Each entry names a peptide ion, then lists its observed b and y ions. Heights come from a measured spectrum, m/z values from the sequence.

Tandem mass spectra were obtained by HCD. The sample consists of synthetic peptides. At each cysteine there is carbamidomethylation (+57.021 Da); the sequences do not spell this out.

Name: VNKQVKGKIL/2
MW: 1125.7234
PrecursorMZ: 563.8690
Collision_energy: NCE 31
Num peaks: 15
132.102 11 y1
214.119 34 b2
245.186 40 y2
430.302 21 y4
441.780 43 b8++
457.313 43 y8++
470.272 28 b4
498.322 100 b9++
514.335 66 y9++
558.397 34 y5
569.341 21 b5
657.466 37 y6
785.524 39 y7
882.552 34 b8
913.619 38 y8

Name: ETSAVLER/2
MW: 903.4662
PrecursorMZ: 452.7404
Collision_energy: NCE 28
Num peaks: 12
175.119 14 y1
231.098 9 b2
258.661 4 y4++
304.162 23 y2
337.695 4 y6++
388.219 1 y7++
389.167 1 b4
417.246 100 y3
516.314 74 y4
587.351 28 y5
674.383 64 y6
775.431 4 y7

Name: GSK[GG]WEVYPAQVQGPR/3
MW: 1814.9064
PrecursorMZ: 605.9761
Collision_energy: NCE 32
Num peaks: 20
175.119 2 y1
272.172 3 y2
329.193 17 y3
387.199 8 b3
426.738 43 y8++
457.252 24 y4
508.270 8 y9++
556.320 28 y5
573.278 5 b4
684.379 38 y6
702.321 13 b5
744.367 2 b12++
755.416 35 y7
801.389 27 b6
821.405 1 b14++
836.434 2 y13++
852.469 100 y8
964.452 11 b7
1015.532 6 y9
1132.542 2 b9

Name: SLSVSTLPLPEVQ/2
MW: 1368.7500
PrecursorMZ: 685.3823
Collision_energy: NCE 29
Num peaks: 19
147.076 47 y1
201.123 15 b2
246.145 31 y2
288.155 9 b3
375.187 2 y3
387.224 5 b4
472.240 100 y4
474.256 3 b5
575.304 4 b6
585.324 6 y5
682.377 48 y6
688.388 7 b7
785.440 3 b8
795.461 13 y7
896.509 2 y8
898.524 4 b9
983.541 1 y9
1124.620 5 b11
1223.688 2 b12

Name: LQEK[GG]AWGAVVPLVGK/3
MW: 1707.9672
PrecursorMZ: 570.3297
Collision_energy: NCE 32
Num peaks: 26
147.113 3 y1
204.134 11 y2
242.150 19 b2
257.173 9 y5++
303.203 17 y3
306.708 3 y6++
371.193 5 b3
416.287 4 y4
435.727 3 b6++
464.238 2 b7++
499.756 6 b8++
513.340 100 y5
612.408 33 y6
613.330 2 b4
669.898 1 y12++
684.367 8 b5
711.476 19 y7
753.427 1 b13++
782.513 8 y8
839.535 27 y9
870.447 3 b6
927.468 3 b7
998.505 8 b8
1025.614 4 y10
1096.651 3 y11
1097.574 4 b9

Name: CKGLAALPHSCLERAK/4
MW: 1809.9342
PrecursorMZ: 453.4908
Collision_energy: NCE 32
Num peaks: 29
147.113 23 y1
218.150 2 y2
252.150 2 y4++
265.641 2 b5++
289.133 5 b2
301.160 2 b6++
334.171 4 y8+++
346.154 5 b3
366.522 20 y9+++
374.251 4 y3
404.217 2 y10+++
427.896 2 y11+++
432.224 9 y7++
459.238 11 b4
500.753 51 y8++
503.294 8 y4
518.274 38 b10++
530.276 15 b5
549.280 100 y9++
601.313 45 b6
605.822 7 y10++
616.378 7 y5
641.340 14 y11++
676.859 8 y12++
714.397 7 b7
776.408 10 y6
863.440 41 y7
1000.499 6 y8
1097.552 5 y9

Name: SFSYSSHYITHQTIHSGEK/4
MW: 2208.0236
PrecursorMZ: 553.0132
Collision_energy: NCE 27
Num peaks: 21
147.113 3 y1
235.108 13 b2
420.209 1 y4
450.233 2 y8++
517.595 3 y13+++
518.762 1 y9++
546.606 4 y14+++
557.268 3 y5
569.286 3 y10++
575.617 12 y15+++
625.828 3 y11++
629.971 17 y16+++
658.982 100 y17+++
670.352 2 y6
707.360 9 y12++
708.004 5 y18+++
771.400 5 y7
775.889 3 y13++
819.405 4 y14++
862.921 17 y15++
899.458 3 y8

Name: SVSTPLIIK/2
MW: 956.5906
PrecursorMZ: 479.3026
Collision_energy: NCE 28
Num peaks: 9
147.113 4 y1
187.108 49 b2
260.197 6 y2
274.140 4 b3
292.213 4 y5++
373.281 6 y3
583.418 29 y5
684.465 8 y6
771.497 100 y7

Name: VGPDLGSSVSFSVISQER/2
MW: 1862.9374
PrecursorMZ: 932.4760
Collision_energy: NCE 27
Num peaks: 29
175.119 9 y1
304.162 6 y2
369.177 24 b4
432.220 6 y3
482.261 38 b5
519.252 50 y4
539.282 12 b6
626.314 10 b7
632.336 32 y5
713.346 10 b8
731.405 11 y6
748.391 6 y14++
812.415 18 b9
818.437 40 y7
854.431 97 y16++
882.942 42 y17++
899.447 7 b10
965.505 35 y8
1046.515 7 b11
1052.537 100 y9
1133.547 3 b12
1151.605 32 y10
1232.616 4 b13
1238.638 42 y11
1325.670 33 y12
1345.700 8 b14
1382.691 83 y13
1495.775 14 y14
1610.802 2 y15

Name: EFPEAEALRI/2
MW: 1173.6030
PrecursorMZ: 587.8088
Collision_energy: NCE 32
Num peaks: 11
132.102 2 y1
277.118 6 b2
288.203 5 y2
401.287 5 y3
449.753 100 y8++
472.324 16 y4
523.287 2 y9++
601.367 21 y5
672.404 72 y6
801.446 48 y7
898.499 76 y8